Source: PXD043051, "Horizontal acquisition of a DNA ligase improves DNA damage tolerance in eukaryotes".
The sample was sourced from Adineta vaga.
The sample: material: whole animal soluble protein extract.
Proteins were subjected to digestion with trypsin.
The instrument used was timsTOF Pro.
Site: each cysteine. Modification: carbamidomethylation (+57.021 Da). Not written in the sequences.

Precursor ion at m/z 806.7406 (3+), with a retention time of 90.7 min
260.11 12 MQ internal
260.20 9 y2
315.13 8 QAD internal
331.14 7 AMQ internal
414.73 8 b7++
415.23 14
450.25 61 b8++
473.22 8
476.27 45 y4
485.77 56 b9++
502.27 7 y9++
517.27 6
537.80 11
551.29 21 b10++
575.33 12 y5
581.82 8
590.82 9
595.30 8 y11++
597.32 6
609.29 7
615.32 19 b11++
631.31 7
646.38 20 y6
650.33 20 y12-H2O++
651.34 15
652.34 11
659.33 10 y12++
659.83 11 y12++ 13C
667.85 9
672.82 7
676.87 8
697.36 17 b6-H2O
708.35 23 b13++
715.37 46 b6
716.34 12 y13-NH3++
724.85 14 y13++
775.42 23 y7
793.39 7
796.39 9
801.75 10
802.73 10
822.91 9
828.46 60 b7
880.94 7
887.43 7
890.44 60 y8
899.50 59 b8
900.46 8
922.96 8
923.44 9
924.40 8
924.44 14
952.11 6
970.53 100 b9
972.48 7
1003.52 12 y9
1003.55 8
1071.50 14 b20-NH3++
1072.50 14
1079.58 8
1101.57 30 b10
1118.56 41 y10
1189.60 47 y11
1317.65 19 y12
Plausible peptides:
  RQLESTIAAMQADLDEAVSELK (0.99)
Molecular formula: C101H172N28O38S
Monoisotopic mass: 2417.2108 Da
Error: -4.5 ppm
Matched intensity: 77%
Cleavages seen: 14 of 21
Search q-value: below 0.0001
Neutral mass: 2417.200 Da
Residues whose order the peaks leave open: R1-T6, S19-E20, L21-K22